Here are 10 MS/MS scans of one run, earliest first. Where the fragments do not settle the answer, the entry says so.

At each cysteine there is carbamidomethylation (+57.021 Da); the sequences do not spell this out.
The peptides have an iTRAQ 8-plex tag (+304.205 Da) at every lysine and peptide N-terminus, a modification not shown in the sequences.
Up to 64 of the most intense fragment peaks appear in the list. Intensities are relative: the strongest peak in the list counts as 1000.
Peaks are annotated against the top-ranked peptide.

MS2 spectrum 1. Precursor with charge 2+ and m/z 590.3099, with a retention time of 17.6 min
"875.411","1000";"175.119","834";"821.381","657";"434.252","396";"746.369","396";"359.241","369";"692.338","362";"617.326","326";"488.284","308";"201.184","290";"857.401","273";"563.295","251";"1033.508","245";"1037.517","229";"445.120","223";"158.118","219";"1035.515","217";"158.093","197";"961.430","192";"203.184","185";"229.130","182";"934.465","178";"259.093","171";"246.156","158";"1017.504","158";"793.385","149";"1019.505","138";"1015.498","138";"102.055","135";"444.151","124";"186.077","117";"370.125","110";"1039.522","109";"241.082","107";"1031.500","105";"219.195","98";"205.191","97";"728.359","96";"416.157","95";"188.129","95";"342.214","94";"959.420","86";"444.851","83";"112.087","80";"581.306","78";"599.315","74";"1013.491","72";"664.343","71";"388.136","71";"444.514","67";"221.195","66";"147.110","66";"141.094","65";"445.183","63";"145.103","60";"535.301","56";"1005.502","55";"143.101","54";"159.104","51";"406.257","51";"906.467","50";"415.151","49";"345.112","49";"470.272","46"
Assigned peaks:
* 175.12 = y1 +R
* 246.16 = y2 +A
* 359.24 = y3 +L
* 488.28 = y4 +E
* 617.33 = y5 +E
* 746.37 = y6 +E
* 434.25 = b1 +E
* 563.30 = b2 +E
* 692.34 = b3 +E
* 821.38 = b4 +E
* 934.47 = b5 +L
* 1005.50 = b6 +A
* 158.09 = y1-NH3
* 229.13 = y2-NH3
* 342.21 = y3-NH3
* 470.27 = y4-H2O
* 599.32 = y5-H2O
* 728.36 = y6-H2O
* 406.26 = a1
* 535.30 = a2
* 664.34 = a3
* 793.39 = a4
* 906.47 = a5
* 581.31 = parent-H2O^2
* 241.08 = int EE-H2O
* 259.09 = int EE
* 370.13 = int EEE-H2O
* 388.14 = int EEE
* 102.06 = immonium E
* 112.09 = immonium R-NH3
Ranked matches:
* EEEELAR 0.99
Calculated monoisotopic mass: 1178.6086 Da
Cleavages seen: 6 of 6

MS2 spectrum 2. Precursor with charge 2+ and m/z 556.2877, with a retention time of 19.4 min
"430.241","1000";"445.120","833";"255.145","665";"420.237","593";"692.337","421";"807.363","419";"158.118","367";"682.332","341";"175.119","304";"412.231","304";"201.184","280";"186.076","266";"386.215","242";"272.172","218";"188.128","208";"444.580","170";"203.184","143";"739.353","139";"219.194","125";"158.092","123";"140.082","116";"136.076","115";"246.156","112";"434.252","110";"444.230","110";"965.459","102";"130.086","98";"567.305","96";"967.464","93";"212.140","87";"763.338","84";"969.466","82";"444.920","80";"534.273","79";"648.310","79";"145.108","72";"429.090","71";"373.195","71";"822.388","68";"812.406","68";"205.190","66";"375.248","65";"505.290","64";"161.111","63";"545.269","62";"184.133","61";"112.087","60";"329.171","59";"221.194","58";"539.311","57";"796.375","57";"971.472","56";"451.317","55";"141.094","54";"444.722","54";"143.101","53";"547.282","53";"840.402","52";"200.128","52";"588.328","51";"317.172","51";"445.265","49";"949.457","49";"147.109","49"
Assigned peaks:
* 175.12 = y1 +R
* 272.17 = y2 +P
* 545.27 = y5 +ASD
* 692.34 = y6 +F
* 420.24 = b1 +D
* 567.31 = b2 +F
* 840.40 = b5 +ASD
* 158.09 = y1-NH3
* 255.15 = y2-NH3
* 822.39 = b5-H2O
* 539.31 = a2
* 812.41 = a5
* 547.28 = parent-H2O^2
* 112.09 = immonium R-NH3
Ranked matches:
* DFASDPR 0.75

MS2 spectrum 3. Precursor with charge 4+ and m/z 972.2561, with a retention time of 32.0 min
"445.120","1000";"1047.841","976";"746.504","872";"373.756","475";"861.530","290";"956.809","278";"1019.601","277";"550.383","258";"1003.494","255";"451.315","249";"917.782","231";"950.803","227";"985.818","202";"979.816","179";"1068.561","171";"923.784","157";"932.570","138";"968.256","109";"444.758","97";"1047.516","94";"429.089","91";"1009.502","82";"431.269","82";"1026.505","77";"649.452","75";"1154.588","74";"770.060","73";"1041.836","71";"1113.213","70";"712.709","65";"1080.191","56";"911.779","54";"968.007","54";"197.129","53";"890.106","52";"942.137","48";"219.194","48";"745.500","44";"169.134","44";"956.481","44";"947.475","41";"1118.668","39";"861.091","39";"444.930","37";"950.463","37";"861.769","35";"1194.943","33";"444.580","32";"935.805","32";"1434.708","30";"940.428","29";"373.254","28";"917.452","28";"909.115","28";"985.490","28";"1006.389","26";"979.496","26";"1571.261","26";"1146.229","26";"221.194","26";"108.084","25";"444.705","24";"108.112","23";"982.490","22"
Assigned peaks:
* 451.32 = y1 +K
* 550.38 = y2 +V
* 649.45 = y3 +V
* 746.50 = y4 +P
* 373.76 = y4^2
* 861.53 = y5 +D
* 431.27 = y5^2
* 932.57 = y6 +A
* 1019.60 = y7 +S
* 1118.67 = y8 +V
* 956.48 = b18^3
* 985.49 = b19^3 +S
* 1047.52 = b21^3 +AD
* 968.01 = parent-NH3^4
* 968.26 = parent-NH3^4+i
Ranked matches:
* EKEEETKM(+15.99)SNGDGSESTVSADPVVK 0.90
Calculated monoisotopic mass: 3885.0236 Da
Cleavages seen: 8 of 24
Protein match: WASH complex subunit 4 (Washc4, D4A7I6)
Residues: 1149-1173

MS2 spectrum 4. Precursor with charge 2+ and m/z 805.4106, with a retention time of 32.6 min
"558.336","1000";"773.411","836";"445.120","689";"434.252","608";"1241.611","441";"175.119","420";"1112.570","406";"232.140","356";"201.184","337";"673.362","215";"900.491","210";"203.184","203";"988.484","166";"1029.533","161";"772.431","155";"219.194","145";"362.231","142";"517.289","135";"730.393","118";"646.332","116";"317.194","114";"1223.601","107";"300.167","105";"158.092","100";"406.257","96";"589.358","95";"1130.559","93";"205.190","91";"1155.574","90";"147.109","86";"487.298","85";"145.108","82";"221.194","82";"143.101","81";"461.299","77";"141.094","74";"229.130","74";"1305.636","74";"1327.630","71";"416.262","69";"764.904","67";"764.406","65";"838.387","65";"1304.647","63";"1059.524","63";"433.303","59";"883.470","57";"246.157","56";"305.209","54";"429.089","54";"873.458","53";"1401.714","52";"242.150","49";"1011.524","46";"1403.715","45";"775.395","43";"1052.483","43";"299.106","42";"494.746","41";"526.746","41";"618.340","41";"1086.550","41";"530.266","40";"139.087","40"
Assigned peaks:
* 175.12 = y1 +R
* 246.16 = y2 +A
* 317.19 = y3 +A
* 416.26 = y4 +V
* 487.30 = y5 +A
* 558.34 = y6 +A
* 673.36 = y7 +D
* 772.43 = y8 +V
* 900.49 = y9 +Q
* 1029.53 = y10 +E
* 434.25 = b1 +E
* 838.39 = b4 +M(+15.99)EQ
* 1052.48 = b6 +VD
* 158.09 = y1-NH3
* 229.13 = y2-NH3
* 300.17 = y3-NH3
* 883.47 = y9-NH3
* 1011.52 = y10-H2O
* 1112.57 = y11-CH4SO
* 517.29 = b2-CH4SO
* 646.33 = b3-CH4SO
* 873.46 = b5-CH4SO
* 988.48 = b6-CH4SO
* 1059.52 = b7-CH4SO
* 1130.56 = b8-CH4SO
* 406.26 = a1
* 773.41 = parent-CH4SO^2
* 242.15 = int AAV
* 305.21 = intact tag
Ranked matches:
* EM(+15.99)EQVDAAVAAR 0.99
Calculated monoisotopic mass: 1608.8084 Da
Cleavages seen: 11 of 11
Protein match: Small G protein signaling modulator 2 (Sgsm2, A0A0U1RS33)
Residues: 636-647

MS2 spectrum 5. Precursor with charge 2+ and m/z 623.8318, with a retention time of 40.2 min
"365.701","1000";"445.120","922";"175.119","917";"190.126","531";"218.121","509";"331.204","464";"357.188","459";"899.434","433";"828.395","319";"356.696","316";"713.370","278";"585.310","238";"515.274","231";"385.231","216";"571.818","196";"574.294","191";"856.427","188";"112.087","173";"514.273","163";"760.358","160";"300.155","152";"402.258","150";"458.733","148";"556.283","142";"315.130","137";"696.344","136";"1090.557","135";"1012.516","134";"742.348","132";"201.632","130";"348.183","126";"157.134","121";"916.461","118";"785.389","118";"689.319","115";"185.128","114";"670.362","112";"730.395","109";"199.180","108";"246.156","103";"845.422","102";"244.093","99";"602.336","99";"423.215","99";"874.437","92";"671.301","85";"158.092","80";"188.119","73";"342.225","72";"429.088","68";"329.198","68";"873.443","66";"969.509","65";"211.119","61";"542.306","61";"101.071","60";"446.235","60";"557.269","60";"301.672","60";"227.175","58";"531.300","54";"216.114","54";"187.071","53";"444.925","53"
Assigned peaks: no assignments
Ranked matches: no reliable match

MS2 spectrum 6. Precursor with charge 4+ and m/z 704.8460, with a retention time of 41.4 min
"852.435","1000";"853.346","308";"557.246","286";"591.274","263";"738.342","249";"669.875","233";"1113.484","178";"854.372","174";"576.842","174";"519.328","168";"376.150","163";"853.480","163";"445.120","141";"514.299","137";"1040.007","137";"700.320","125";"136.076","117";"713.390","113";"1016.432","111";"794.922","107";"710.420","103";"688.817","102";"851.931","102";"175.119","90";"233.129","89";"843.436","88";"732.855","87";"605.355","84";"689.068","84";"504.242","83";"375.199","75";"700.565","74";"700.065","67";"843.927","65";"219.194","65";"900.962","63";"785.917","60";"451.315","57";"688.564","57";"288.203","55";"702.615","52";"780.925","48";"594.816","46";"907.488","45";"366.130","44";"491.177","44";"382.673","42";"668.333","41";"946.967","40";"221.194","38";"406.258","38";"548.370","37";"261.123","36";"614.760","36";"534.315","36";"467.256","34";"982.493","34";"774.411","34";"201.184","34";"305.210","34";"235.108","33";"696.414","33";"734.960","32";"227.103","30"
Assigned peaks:
* 175.12 = y1 +R
* 375.20 = y3 +AE
* 504.24 = y4 +E
* 591.27 = y5 +S
* 738.34 = y6 +F
* 1016.43 = y8 +YD
* 1113.48 = y9 +P
* 557.25 = y9^2
* 614.76 = y10^2 +D
* 406.26 = b1 +T
* 534.32 = b2 +Q
* 605.36 = b3 +A
* 519.33 = b4^2 +K
* 576.84 = b5^2 +D
* 669.88 = b7^2 +GE
* 713.39 = b8^2 +S
* 794.92 = b9^2 +Y
* 852.44 = b10^2 +D
* 900.96 = b11^2 +P
* 982.49 = b12^2 +Y
* 1040.01 = b13^2 +D
* 785.92 = b9-H2O^2
* 843.44 = b10-H2O^2
* 843.93 = b10-NH3^2
* 233.13 = int PY-CO
* 235.11 = int FS
* 261.12 = int PY
* 366.13 = int SYD
* 376.15 = int YDP
* 491.18 = int DPYD
* 136.08 = immonium Y
* 305.21 = intact tag
Ranked matches:
* TQAKDGESYDPYDFSEAER 0.90
Calculated monoisotopic mass: 2815.3398 Da
Cleavages seen: 16 of 18

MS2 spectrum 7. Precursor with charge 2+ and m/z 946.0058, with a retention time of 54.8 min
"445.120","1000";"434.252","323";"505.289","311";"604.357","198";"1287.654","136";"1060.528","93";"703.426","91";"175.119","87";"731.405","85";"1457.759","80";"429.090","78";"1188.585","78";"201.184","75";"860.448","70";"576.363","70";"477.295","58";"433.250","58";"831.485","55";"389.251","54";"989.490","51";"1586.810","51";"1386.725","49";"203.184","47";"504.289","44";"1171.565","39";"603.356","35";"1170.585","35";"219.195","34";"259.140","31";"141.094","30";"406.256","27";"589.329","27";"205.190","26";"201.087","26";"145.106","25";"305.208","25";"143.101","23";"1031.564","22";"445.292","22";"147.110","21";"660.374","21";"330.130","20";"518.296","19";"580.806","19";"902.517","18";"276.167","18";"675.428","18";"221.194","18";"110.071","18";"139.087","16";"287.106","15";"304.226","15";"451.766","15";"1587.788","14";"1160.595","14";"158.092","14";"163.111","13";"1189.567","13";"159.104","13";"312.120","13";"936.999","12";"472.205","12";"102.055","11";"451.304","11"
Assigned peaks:
* 175.12 = y1 +R
* 276.17 = y2 +T
* 389.25 = y3 +I
* 518.30 = y4 +E
* 589.33 = y5 +A
* 660.37 = y6 +A
* 731.41 = y7 +A
* 860.45 = y8 +E
* 989.49 = y9 +E
* 1060.53 = y10 +A
* 1188.59 = y11 +Q
* 1287.65 = y12 +V
* 1386.73 = y13 +V
* 1457.76 = y14 +A
* 434.25 = b1 +E
* 505.29 = b2 +A
* 604.36 = b3 +V
* 703.43 = b4 +V
* 831.49 = b5 +Q
* 902.52 = b6 +A
* 1031.56 = b7 +E
* 158.09 = y1-NH3
* 259.14 = y2-NH3
* 1170.59 = y11-H2O
* 1171.57 = y11-NH3
* 406.26 = a1
* 477.30 = a2
* 576.36 = a3
* 675.43 = a4
* 937.00 = parent-H2O^2
* 201.09 = int AE
* 312.12 = int AEE-H2O
* 330.13 = int AEE
* 102.06 = immonium E
* 305.21 = intact tag
Ranked matches:
* EAVVQAEEAAAEITR 0.99
Calculated monoisotopic mass: 1890.0001 Da
Cleavages seen: 14 of 14
Protein match: Nucleolar protein 56 (Nop56, F7FCF9)
Residues: 423-437

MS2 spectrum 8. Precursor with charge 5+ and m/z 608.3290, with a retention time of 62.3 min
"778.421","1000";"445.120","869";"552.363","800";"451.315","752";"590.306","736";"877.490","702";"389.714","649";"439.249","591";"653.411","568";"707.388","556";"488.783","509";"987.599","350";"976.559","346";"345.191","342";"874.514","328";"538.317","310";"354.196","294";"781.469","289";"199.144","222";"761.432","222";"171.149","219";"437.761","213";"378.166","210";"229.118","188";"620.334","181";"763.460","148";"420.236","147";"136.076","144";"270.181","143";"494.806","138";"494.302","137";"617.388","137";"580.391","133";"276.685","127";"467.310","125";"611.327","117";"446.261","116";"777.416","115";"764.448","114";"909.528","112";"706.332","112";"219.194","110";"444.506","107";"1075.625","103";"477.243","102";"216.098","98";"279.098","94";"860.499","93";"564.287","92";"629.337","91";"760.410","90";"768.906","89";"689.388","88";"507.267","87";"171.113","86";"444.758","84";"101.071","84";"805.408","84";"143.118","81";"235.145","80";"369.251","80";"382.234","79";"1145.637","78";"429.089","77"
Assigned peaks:
* 451.32 = y1 +K
* 552.36 = y2 +T
* 276.69 = y2^2
* 653.41 = y3 +T
* 781.47 = y4 +Q
* 909.53 = y5 +Q
* 629.34 = y8^2 +NSF
* 420.24 = b1 +D
* 507.27 = b2 +S
* 707.39 = b4 +TV
* 778.42 = b5 +A
* 877.49 = b6 +V
* 976.56 = b7 +V
* 1075.63 = b8 +V
* 763.46 = y4-H2O
* 764.45 = y4-NH3
* 382.23 = y4-H2O^2
* 446.26 = y5-H2O^2
* 620.33 = y8-H2O^2
* 777.42 = y11-H2O^2
* 590.31 = b3-H2O
* 760.41 = b5-H2O
* 143.12 = int VA-CO
* 171.11 = int VA
* 171.15 = int VV-CO
* 199.14 = int VV
* 216.10 = int TN
* 229.12 = int DI
* 270.18 = int VAV
* 279.10 = int YD
* 369.25 = int VAVV
* 378.17 = int VYD
* 101.07 = immonium Q
* 136.08 = immonium Y
Ranked matches:
* DSTVAVVVYDITNVNSFQQTTK 0.99
Calculated monoisotopic mass: 3036.6229 Da
Cleavages seen: 13 of 21

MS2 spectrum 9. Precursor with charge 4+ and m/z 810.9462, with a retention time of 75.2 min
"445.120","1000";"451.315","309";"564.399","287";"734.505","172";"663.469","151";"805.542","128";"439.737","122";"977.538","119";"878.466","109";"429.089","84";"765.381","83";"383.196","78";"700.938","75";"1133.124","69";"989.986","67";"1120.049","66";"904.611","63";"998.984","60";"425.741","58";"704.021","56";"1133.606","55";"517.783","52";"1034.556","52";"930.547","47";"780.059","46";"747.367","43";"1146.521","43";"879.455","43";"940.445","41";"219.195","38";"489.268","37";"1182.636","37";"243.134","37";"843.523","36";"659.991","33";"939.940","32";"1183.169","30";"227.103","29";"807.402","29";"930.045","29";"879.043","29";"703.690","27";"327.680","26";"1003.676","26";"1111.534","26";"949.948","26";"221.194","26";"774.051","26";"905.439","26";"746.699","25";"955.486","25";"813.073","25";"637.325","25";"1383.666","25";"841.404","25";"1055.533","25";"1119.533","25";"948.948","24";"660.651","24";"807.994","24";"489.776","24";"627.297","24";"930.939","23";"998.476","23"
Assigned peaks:
* 451.32 = y1 +K
* 564.40 = y2 +L
* 663.47 = y3 +V
* 734.51 = y4 +A
* 805.54 = y5 +A
* 904.61 = y6 +V
* 1003.68 = y7 +V
* 637.33 = b3 +NAM(+15.99)
* 765.38 = b4 +Q
* 878.47 = b5 +I
* 977.54 = b6 +V
* 1034.56 = b7 +G
* 747.37 = b4-H2O
* 879.46 = b5+i
Ranked matches:
* NAM(+15.99)QIVGFSDPEAESVLEVVAAVLK 0.99
Calculated monoisotopic mass: 3239.7573 Da
Cleavages seen: 12 of 24
Protein match: Unconventional myosin-Ib (Myo1b, Q05096)
Residues: 256-280

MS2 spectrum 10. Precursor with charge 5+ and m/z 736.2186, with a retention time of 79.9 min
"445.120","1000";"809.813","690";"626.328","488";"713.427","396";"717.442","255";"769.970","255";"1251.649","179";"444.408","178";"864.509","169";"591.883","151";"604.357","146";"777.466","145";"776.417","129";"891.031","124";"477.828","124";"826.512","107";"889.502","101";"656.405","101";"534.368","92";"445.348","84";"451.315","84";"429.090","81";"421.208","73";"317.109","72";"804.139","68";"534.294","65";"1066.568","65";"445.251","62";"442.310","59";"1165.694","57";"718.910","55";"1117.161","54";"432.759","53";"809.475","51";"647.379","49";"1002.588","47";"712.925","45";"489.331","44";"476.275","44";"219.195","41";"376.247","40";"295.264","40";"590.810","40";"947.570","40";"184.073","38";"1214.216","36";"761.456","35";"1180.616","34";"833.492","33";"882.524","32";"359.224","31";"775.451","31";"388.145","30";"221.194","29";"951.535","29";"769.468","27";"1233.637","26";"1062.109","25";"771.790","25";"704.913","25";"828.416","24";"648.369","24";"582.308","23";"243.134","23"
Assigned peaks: no assignments
Ranked matches: no peptide assigned

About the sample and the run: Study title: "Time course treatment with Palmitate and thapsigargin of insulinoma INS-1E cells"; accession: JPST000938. organism=Rattus rattus. Experimental condition: material: INS-1E insulinoma cells; strain: INS-1E. Protein digestion was performed with trypsin. Note that the data were acquired on LTQ Orbitrap Velos with HCD fragmentation.